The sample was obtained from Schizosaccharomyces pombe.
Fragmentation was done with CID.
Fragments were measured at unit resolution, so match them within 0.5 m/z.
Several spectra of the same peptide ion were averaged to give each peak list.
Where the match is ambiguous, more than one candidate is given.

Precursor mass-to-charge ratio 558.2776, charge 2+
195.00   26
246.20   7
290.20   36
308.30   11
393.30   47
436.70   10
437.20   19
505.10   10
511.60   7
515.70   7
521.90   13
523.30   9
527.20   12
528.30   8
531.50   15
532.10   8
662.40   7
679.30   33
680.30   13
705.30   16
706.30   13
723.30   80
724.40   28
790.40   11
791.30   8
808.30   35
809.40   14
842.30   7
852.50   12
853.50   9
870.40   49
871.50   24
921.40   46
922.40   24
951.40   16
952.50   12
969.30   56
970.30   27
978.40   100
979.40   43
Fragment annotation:
195.00	b2
246.20	y2
290.20	b3-H2O
308.30	b3
393.30	y3
437.20	b4
662.40	y6-NH3
679.30	y6
680.30	y6 13C
705.30	b7-H2O
723.30	b7
724.40	b7 13C
790.40	y7-H2O
808.30	y7
809.40	y7 13C
842.30	a8
870.40	b8
871.50	b8 13C
921.40	y8
922.40	y8 13C
951.40	b9-H2O
952.50	b9-H2O 13C
969.30	b9
970.30	b9 13C
978.40	y9
979.40	y9 13C
Potential peptides: {"HGLENGDFVK": "almost certain, 99%"}
Formula: C49H74N14O16 | Cleavages seen: 7 of 9 | Organism: Schizosaccharomyces pombe